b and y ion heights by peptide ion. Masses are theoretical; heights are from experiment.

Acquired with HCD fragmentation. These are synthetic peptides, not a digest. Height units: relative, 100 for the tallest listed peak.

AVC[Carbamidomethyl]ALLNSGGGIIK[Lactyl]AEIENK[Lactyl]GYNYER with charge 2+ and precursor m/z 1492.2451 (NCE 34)
171.113 = 14 <b2>; 175.119 = 63 <y1>; 402.181 = 99 <b4>
467.225 = 30 <y3>; 515.265 = 26 <b5>; 581.268 = 49 <y4>
744.331 = 17 <y5>; 801.353 = 100 <y6>; 1000.488 = 19 <b11>
1115.512 = 70 <y8>; 1244.554 = 53 <y9>; 1357.638 = 41 <y10>
1486.681 = 52 <y11>; 1557.718 = 62 <y12>; 1757.834 = 57 <y13>
1870.918 = 30 <y14>

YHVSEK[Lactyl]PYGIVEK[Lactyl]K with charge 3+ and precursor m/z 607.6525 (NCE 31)
147.113 = 100 <y1>; 301.130 = 26 <b2>; 347.229 = 25 <y2>
400.198 = 31 <b3>; 457.224 = 35 <b7++>; 476.271 = 18 <y3>
487.230 = 7 <b4>; 503.284 = 16 <y8++>; 538.756 = 2 <b8++>
567.267 = 20 <b9++>; 575.340 = 23 <y4>; 688.424 = 12 <y5>
745.445 = 28 <y6>; 816.389 = 46 <b6>; 908.509 = 11 <y7>
1005.562 = 14 <y8>; 1076.505 = 5 <b8>; 1133.526 = 4 <b9>

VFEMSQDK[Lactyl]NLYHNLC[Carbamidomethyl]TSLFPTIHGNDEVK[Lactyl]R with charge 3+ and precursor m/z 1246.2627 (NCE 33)
175.119 = 42 <y1>; 247.144 = 66 <b2>; 376.187 = 72 <b3>
669.344 = 36 <y11++>; 889.437 = 58 <y7>; 1026.496 = 57 <y8>
1337.681 = 100 <y11>

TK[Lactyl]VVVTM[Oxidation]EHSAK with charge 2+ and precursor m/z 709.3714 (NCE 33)
147.113 = 4 <y1>; 218.150 = 2 <y2>; 302.171 = 100 <b2>
305.182 = 6 <y3>; 401.239 = 60 <b3>; 424.233 = 2 <b7++>
442.241 = 11 <y4>; 459.721 = 2 <y8++>; 500.308 = 14 <b4>
509.255 = 1 <y9++>; 558.790 = 1 <y10++>; 571.283 = 5 <y5>
599.376 = 2 <b5>; 658.848 = 2 <y11++>; 700.424 = 1 <b6>
718.319 = 5 <y6>; 819.367 = 26 <y7>; 918.435 = 32 <y8>
1017.503 = 48 <y9>; 1116.572 = 50 <y10>; 1200.593 = 1 <b10>
1316.688 = 1 <y11>

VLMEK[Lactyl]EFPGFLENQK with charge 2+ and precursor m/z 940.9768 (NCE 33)
147.113 = 28 <y1>; 213.160 = 49 <b2>; 275.171 = 5 <y2>
344.200 = 8 <b3>; 389.214 = 29 <y3>; 466.745 = 3 <y8++>
473.243 = 4 <b4>; 475.239 = 4 <b7++>; 518.257 = 19 <y4>
631.341 = 18 <y5>; 802.401 = 4 <b6>; 835.431 = 12 <y7>
932.484 = 100 <y8>; 1079.552 = 30 <y9>; 1103.544 = 12 <b9>
1208.595 = 14 <y10>; 1408.711 = 9 <y11>

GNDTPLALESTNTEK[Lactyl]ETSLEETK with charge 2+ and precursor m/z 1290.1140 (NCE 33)
172.072 = 40 <b2>; 248.160 = 94 <y2>; 287.099 = 49 <b3>
377.203 = 57 <y3>; 388.146 = 98 <b4>; 506.246 = 60 <y4>
619.330 = 52 <y5>; 669.320 = 39 <b7>; 706.362 = 90 <y6>
782.404 = 44 <b8>; 807.409 = 99 <y7>; 936.452 = 68 <y8>
1136.568 = 94 <y9>; 1265.611 = 42 <y10>; 1366.658 = 49 <y11>
1480.701 = 48 <y12>; 1581.749 = 40 <y13>; 1668.781 = 100 <y14>
1797.824 = 80 <y15>

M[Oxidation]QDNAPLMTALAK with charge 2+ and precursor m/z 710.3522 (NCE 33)
147.113 = 21 <y1>; 218.150 = 22 <y2>; 276.101 = 22 <b2>
331.234 = 10 <y3>; 391.128 = 13 <b3>; 402.271 = 13 <y4>
422.752 = 6 <y8++>; 503.319 = 18 <y5>; 505.171 = 8 <b4>
576.208 = 24 <b5>; 634.359 = 18 <y6>; 747.443 = 8 <y7>
786.345 = 3 <b7>; 844.496 = 100 <y8>; 915.533 = 20 <y9>
1029.576 = 21 <y10>; 1144.603 = 31 <y11>; 1272.662 = 2 <y12>

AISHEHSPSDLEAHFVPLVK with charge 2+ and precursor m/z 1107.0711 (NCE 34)
147.113 = 8 <y1>; 246.181 = 32 <y2>; 359.265 = 7 <y3>
409.219 = 14 <b4>; 456.318 = 100 <y4>; 538.262 = 24 <b5>
555.386 = 12 <y5>; 652.299 = 8 <b12++>; 675.321 = 11 <b6>
687.818 = 7 <b13++>; 756.347 = 31 <b14++>; 762.353 = 24 <b7>
829.882 = 21 <b15++>; 879.416 = 18 <b16++>; 1061.465 = 16 <b10>
1303.591 = 7 <b12>; 1374.628 = 25 <b13>; 1451.789 = 11 <y13>
1538.821 = 9 <y14>; 1658.756 = 11 <b15>; 1675.880 = 7 <y15>
1757.824 = 10 <b16>